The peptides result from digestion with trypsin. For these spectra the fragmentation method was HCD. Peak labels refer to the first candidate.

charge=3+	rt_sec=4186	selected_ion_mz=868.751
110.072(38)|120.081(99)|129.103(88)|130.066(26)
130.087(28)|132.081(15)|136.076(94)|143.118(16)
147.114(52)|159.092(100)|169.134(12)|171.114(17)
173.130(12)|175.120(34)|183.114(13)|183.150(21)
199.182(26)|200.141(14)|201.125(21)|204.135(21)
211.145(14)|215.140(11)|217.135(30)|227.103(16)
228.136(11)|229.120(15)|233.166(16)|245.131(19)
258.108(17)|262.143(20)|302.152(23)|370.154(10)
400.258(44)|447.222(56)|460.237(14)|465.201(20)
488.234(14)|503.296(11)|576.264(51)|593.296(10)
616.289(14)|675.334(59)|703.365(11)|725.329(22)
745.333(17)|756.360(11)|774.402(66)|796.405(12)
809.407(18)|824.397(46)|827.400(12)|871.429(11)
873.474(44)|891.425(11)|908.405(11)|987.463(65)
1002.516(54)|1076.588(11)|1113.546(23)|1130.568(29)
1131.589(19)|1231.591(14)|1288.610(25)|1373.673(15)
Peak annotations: 120.081 is imm F, 129.103 is y1-H2O, 130.087 is y1-NH3, 136.076 is imm Y, 147.114 is y1, 159.092 is imm W, 201.125 is int(EV-CO), 217.135 is int(PF-CO), 227.103 is b2-NH3, 229.120 is int(EV), 245.131 is int(PF), 258.108 is int(QE), 262.143 is y2, 302.152 is int(PFG), 447.222 is y4, 488.234 is int(PFGW), 576.264 is y5, 616.289 is b10++, 675.334 is y6, 725.329 is b6, 745.333 is int(PFGWQE), 774.402 is y7, 796.405 is a7, 809.407 is y14++, 824.397 is b7, 873.474 is y8, 987.463 is b8, 1002.516 is y9, 1113.546 is y10-NH3, 1130.568 is y10, 1231.591 is b10, 1288.610 is b11, 1373.673 is y12
Best candidate: KDGYNFVYPFGWQEVVVEGQDK
Match confidence: 0.99
Alternative assignments: none in contention
PTMs: none | Molecular formula: C122H170N28O36 | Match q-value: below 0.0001 | Measured neutral mass: 2603.231 Da